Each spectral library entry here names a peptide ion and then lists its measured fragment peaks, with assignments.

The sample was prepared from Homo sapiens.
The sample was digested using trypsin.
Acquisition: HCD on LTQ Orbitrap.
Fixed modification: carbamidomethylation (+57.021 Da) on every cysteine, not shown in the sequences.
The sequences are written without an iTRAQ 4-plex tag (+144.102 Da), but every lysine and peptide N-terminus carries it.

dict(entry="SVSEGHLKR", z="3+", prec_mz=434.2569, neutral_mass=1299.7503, peaks={101.088: 35, 103.054: 8, 110.071: (74, "immonium H"), 122.071: 15, 134.071: 7, 145.109: (53, "cleaved tag"), 150.066: 9, 154.086: 8, 158.093: (11, "y1-NH3"), 163.120: 82, 167.093: 42, 175.119: (37, "y1"), 195.088: 16, 221.103: 7, 228.183: 11, 232.141: (19, "b1"), 251.150: 8, 291.215: 65, 301.199: 27, 331.211: (15, "b2"), 348.237: 15, 349.234: (16, "y4^2+"), 357.188: 8, 371.187: (10, "b6^2+"), 376.220: 7, 377.744: (96, "y5^2+"), 383.215: 11, 387.284: 24, 388.267: 17, 389.251: 8, 390.284: 9, 395.192: 12, 400.233: (20, "b3-H2O"), 404.298: 13, 414.247: 22, 418.243: (8, "b3"), 424.254: 8, 428.586: (13, "p-NH3^3+"), 442.269: (9, "y6^2+"), 444.281: 10, 447.316: (22, "y2"), 459.310: 23, 460.288: 29, 485.781: (59, "y7^2+"), 500.368: 20, 519.290: (8, "a4"), 521.816: 26, 529.274: (7, "b4-H2O"), 535.316: (36, "y8^2+"), 547.286: (18, "b4"), 560.400: (22, "y3"), 563.827: (12, "b8^2+"), 569.825: 10, 571.320: 8, 572.341: 9, 572.840: 11, 578.360: 8, 578.830: 100, 589.333: 14, 597.294: 11, 604.306: (26, "b5"), 610.378: 9, 726.390: 12, 754.483: (9, "y5")})
Reliability: almost certain, 99%

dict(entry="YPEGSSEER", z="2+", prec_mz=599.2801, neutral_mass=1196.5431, peaks={101.088: 11, 110.071: 5, 112.087: (10, "immonium R-NH3"), 141.101: 4, 143.081: 5, 145.106: 17, 145.113: 65, 154.061: 6, 158.092: (13, "y1-NH3"), 167.092: 7, 171.076: 7, 172.071: 4, 173.532: 4, 175.119: (37, "y1"), 199.108: (10, "internal PE-CO"), 202.130: 5, 208.107: 4, 209.092: (4, "internal PE-H2O"), 224.102: 4, 226.118: 4, 227.102: (14, "internal PE"), 252.097: 5, 269.124: 4, 270.107: 4, 280.181: (14, "a1"), 284.123: (7, "internal PEG"), 286.151: (8, "y2-H2O"), 287.135: (10, "y2-NH3"), 291.214: 24, 304.161: (50, "y2"), 308.176: (12, "b1"), 348.235: 10, 362.251: 7, 388.269: 5, 402.246: 5, 405.257: 4, 445.219: 5, 445.288: 14, 445.696: (13, "y8^2+"), 461.284: 4, 470.239: 5, 473.245: 4, 475.228: 6, 499.773: 8, 520.237: (5, "y4"), 534.269: (11, "b3"), 563.261: 4, 567.315: 4, 588.343: 7, 590.778: 5, 601.305: 5, 607.268: (6, "y5"), 634.277: 5, 646.278: (4, "y6-H2O"), 647.263: (4, "y6-NH3"), 660.315: (4, "b5-H2O"), 664.289: (83, "y6"), 716.269: 6, 747.349: (6, "b6-H2O"), 753.397: 4, 793.332: (19, "y7"), 873.362: (4, "y8-NH3"), 890.384: (100, "y8"), 1053.445: 18})
Reliability: almost certain, 99%

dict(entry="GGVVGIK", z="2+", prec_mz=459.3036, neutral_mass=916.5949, peaks={100.084: 3, 101.088: 13, 141.102: 12, 143.081: 4, 145.108: (23, "cleaved tag"), 155.081: 4, 171.076: 6, 174.135: (8, "a1"), 175.119: 6, 202.130: (14, "b1"), 228.183: 4, 231.157: (4, "a2"), 242.113: 5, 246.157: 4, 246.193: 8, 259.152: (13, "b2"), 274.152: 7, 274.188: (5, "y1-NH3"), 291.215: (100, "y1"), 301.199: 5, 311.171: 4, 330.226: (52, "a3"), 348.235: 22, 358.221: (33, "b3"), 362.252: 5, 387.237: 11, 388.267: 5, 392.262: 5, 401.264: 13, 402.247: 34, 404.299: (23, "y2"), 410.240: 4, 414.246: 9, 419.273: 29, 429.245: 4, 429.293: (7, "a4"), 449.197: 3, 450.301: (4, "p-H2O^2+"), 450.794: (7, "p-NH3^2+"), 451.290: 3, 457.290: (18, "b4"), 461.320: (57, "y3"), 465.246: 4, 471.267: 14, 472.325: 4, 486.268: 4, 493.240: 9, 500.320: 6, 505.790: 8, 511.299: 10, 514.311: (21, "b5"), 516.325: 13, 532.358: 14, 560.389: (35, "y4"), 573.347: 17, 599.399: (3, "a6"), 603.270: 8, 627.394: (5, "b6"), 645.447: 14, 659.458: (4, "y5"), 672.415: 4, 716.479: (8, "y6"), 756.477: 5, 773.501: 32})
Reliability: almost certain, 99%